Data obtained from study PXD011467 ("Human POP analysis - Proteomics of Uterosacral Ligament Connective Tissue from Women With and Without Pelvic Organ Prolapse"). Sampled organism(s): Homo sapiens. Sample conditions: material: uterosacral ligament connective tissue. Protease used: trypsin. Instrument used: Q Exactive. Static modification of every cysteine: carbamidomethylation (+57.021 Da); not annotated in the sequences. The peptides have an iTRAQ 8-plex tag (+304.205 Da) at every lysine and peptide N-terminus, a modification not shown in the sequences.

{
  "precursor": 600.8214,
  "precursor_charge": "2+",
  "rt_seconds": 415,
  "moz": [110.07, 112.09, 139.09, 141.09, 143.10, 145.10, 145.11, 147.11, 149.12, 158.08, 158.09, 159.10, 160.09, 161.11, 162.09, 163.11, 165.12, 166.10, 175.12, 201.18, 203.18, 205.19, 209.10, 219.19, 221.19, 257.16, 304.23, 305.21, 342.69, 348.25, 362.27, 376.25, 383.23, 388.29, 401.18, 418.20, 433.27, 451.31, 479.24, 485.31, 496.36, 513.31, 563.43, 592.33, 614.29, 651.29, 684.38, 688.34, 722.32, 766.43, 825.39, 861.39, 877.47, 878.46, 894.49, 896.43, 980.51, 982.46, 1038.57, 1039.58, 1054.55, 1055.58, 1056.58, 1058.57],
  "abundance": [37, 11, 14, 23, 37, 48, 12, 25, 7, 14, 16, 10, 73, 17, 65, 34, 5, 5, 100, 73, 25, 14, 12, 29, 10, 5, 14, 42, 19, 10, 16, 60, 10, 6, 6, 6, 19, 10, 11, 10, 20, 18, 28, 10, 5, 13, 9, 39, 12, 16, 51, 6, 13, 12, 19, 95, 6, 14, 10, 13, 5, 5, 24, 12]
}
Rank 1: AHGNVQDR [0.99]
Monoisotopic mass: 1199.6314 Da
Share of listed intensity explained: 29%
Bonds covered: 5 of 7
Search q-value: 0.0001
Protein's organism: Homo sapiens
Neutral mass: 1199.628 Da
Ion assignments: imm. H (110.07), imm. R-17 (112.09), y1-17 (158.09), y1 (175.12), b4(2+) (342.69), a1 (348.25), b1 (376.25), b5-18(2+) (383.23), y3-17 (401.18), y3 (418.20), a2 (485.31), b2 (513.31), y5-17 (614.29), b4 (684.38), y6 (688.34), y7 (825.39)